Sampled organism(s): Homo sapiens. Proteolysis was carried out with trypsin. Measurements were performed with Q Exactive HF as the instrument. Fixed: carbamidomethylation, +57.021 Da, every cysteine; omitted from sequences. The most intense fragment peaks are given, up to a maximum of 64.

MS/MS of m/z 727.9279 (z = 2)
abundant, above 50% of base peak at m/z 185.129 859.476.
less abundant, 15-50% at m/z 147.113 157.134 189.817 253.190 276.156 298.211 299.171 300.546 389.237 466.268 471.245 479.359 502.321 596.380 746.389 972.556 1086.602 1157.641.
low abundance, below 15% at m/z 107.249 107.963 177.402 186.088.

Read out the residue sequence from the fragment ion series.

Given a precursor m/z of 727.9279 and a charge of 2+, the neutral mass equals 1453.841 Da.

y series, reading in from the C-terminus, initial value water plus a proton (19.018):
y1 147.113: +128.095 = K
y2 276.156: +129.043 = E
y3 389.237: +113.081 = L/I
y4 502.321: +113.084 = L/I
y6 746.389: +244.068 = a gap, perhaps D + E
y7 859.476: +113.087 = L/I
y8 972.556: +113.080 = L/I
y9 1086.602: +114.046 = N
y10 1157.641: +71.039 = A
MH+ exceeds the last y ion by 297.21, corresponding to an open gap

The b ladder begins at 1.007 (a proton) and is read from the N-terminus:
b2 185.129: +184.122 = a gap, perhaps A + L/I
b3 298.211: +113.082 = L/I
b(n) 596.380: +298.169 = an open gap

Partial sequence: [gap 184.122]LANLL[gap 244.068]LLEK. Each L may be isoleucine.

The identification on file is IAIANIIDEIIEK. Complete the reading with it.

IA accounts for the 184.122 gap (calc. 184.121).
DE accounts for the 244.068 gap (calc. 244.070).
Its calculated mass is 1453.839 Da, and the precursor gives 1453.841.

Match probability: 0.99
Ion assignments: y1+ (147.113) | a2+ (157.134) | b2+ (185.129) | AN internal (186.088) | y2+ (276.156) | b3+ (298.211) | IAN internal (299.171) | y3+ (389.237) | b5-NH3+ (466.268) | IIDE internal (471.245) | y4+ (502.321) | b6+ (596.380) | y6+ (746.389) | y7+ (859.476) | y8+ (972.556) | y9+ (1086.602) | y10+ (1157.641)